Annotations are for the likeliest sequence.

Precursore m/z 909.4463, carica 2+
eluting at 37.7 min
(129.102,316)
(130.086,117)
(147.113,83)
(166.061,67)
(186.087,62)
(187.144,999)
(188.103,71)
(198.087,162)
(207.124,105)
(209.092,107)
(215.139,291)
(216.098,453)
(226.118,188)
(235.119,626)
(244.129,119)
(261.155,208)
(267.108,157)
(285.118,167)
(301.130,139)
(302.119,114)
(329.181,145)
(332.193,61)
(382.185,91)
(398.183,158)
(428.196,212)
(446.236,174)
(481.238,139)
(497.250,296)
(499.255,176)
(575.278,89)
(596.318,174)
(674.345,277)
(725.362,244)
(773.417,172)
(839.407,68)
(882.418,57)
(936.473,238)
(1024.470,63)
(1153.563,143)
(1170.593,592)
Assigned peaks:
* 129.102 = y1-H2O
* 130.086 = y1-NH3
* 147.113 = y1
* 186.087 = NA internal
* 187.144 = a2
* 188.103 = NT-CO internal
* 198.087 = NT-H2O internal
* 207.124 = PH-CO internal
* 215.139 = b2
* 216.098 = NT internal
* 235.119 = PH internal
* 244.129 = y2-NH3
* 261.155 = y2
* 301.130 = HY internal
* 329.181 = b3
* 332.193 = y3
* 398.183 = PHY internal
* 446.236 = y4
* 497.250 = PHYV internal
* 499.255 = b5-H2O
* 575.278 = y5
* 596.318 = PHYVV internal
* 674.345 = y6
* 725.362 = PHYVVE internal
* 773.417 = y7
* 882.418 = b8
* 936.473 = y8
* 1153.563 = y10-NH3
* 1170.593 = y10
Ranked matches:
  TINTSMPHYVVENANK (confidence 0.99)
Mods: none; Precursor error: +0.1 ppm; Share of listed intensity explained: 83%; Bond coverage: 11 of 15; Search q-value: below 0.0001; Protein: Nucleotide sugar dehydrogenase family protein (BG04_3410, A0A0B6ADF6); Position in protein: 282-297; Organism: Priestia megaterium; Observed mass: 1816.878 Da; Residues whose order the peaks leave open: T1-I2, T4-M6, P7-H8

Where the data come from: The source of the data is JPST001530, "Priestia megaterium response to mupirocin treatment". Species of origin: Priestia megaterium NBRC 15308 = ATCC 14581. Conditions of this sample: strain: NBRC 15308 (ATCC 14581). Protease used: trypsin. Analysis was carried out on Q Exactive.